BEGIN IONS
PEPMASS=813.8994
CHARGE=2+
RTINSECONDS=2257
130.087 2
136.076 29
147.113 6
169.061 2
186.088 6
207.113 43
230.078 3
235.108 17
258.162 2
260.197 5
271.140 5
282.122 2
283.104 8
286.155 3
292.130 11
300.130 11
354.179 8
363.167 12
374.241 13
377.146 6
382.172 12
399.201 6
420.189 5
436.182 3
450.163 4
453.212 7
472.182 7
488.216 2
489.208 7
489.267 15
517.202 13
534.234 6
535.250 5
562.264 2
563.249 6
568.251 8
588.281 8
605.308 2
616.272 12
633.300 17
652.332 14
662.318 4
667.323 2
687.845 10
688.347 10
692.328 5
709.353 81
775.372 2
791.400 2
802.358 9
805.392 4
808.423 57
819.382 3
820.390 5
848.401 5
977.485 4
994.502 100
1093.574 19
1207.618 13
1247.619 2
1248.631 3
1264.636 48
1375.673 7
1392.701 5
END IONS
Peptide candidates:
#1 AYQGNVWVGYDNIK [0.99]
Formula: C75H107N19O22 | Error: +0.3 ppm | Share of listed intensity explained: 85% | Backbone bonds with an ion: 12 of 13 | Protein's organism: Homo sapiens | Order not fixed by the main ion series: A1-Y2
Assignments: 994.502 = y8 | 709.353 = y6 | 808.423 = y7 | 1264.636 = y11 | 207.113 = a2 | 136.076 = imm Y | 1093.574 = y9 | 235.108 = b2 | 633.300 = b6 | 489.267 = y4 | 652.332 = y5 | 1207.618 = y10 | 374.241 = y3 | 517.202 = b5-NH3 | 363.167 = b3 | 616.272 = b6-NH3 | 292.130 = YQ internal | 300.130 = QGN internal | 688.347 = y12-H2O^2+i | 687.845 = y12-H2O^2 | 802.358 = b7-NH3 | 1375.673 = y12-NH3 | 186.088 = QG internal | 399.201 = QGNV internal | 534.234 = b5 | 147.113 = y1 | 420.189 = b4 | 271.140 = GNV internal | 260.197 = y2 | 1392.701 = y12 | 692.328 = y6-NH3 | 805.392 = precursor-NH3^2 | 450.163 = GYDN internal | 1248.631 = y11-NH3+i | 230.078 = DN internal | 819.382 = b7 | 286.155 = VW internal | 791.400 = y7-NH3 | 258.162 = VW-CO internal | 1247.619 = y11-NH3 | 605.308 = a6 | 130.087 = y1-NH3

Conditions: The analysed material came from Homo sapiens. Ions fragmented via HCD.